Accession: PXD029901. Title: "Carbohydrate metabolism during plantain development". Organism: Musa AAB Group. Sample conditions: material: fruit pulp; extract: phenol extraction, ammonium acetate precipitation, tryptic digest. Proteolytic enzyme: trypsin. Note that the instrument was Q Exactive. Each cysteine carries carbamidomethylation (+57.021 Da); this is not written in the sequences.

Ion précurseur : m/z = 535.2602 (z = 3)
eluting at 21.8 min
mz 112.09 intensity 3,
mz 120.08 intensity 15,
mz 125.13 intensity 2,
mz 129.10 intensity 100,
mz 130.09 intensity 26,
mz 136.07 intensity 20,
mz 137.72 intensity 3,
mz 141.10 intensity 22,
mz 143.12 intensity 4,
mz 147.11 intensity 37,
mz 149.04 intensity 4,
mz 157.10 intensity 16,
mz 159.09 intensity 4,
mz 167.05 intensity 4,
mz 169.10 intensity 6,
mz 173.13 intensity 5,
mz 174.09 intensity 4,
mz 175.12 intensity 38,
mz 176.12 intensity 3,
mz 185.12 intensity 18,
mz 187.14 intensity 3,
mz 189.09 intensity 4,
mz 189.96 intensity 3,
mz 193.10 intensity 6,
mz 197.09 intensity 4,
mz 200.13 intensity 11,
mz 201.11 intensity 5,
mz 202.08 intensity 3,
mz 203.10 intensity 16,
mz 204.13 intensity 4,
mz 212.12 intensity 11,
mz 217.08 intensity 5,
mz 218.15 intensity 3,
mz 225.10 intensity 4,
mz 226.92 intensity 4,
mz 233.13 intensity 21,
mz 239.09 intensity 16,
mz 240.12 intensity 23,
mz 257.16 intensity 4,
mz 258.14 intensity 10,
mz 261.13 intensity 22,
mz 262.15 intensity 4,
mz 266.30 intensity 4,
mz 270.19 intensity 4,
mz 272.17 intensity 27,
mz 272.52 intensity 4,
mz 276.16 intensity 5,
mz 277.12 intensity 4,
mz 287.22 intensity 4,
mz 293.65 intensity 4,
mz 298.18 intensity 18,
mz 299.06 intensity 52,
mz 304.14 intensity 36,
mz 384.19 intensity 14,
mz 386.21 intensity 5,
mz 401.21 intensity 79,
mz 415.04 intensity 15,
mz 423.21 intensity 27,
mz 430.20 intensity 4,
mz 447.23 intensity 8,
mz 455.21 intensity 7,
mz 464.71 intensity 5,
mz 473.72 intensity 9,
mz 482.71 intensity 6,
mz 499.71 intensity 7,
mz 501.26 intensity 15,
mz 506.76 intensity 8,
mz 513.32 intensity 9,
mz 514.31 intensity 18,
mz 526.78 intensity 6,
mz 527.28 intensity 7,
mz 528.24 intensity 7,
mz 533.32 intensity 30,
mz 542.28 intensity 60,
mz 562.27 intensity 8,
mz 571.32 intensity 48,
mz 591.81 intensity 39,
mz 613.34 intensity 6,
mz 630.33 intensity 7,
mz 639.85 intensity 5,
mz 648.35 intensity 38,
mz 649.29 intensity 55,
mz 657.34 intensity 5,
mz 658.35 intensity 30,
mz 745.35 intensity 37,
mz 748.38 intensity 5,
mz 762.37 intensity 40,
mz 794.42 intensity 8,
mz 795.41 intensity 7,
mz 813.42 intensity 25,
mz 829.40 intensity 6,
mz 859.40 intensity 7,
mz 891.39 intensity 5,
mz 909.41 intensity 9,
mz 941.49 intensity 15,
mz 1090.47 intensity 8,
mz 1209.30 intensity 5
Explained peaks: y1 at 175.12; y3 at 401.21; y3 2+ at 201.11; y4 at 514.31; y5 at 571.32; y6 at 658.35; b2 at 270.19; b6 at 630.33; b7 at 745.35; b8 at 859.40; b8 2+ at 430.20; b9 2+ at 473.72; b11 at 1090.47; y3-NH3 at 384.19; b9-H2O 2+ at 464.71; internal SGL at 258.14; R-NH3 immonium at 112.09
Best hit: LRDTSGDNSSGLPER 0.99
Modified residues: none; Molecular formula: C63H106N22O27; Calculated mass: 1602.7598 Da; Precursor mass error: -0.6 ppm; Bond coverage: 9 of 14; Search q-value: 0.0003; Protein: (wild Malaysian banana) hypothetical protein (GSMUA_41000.1, A0A804JVK4)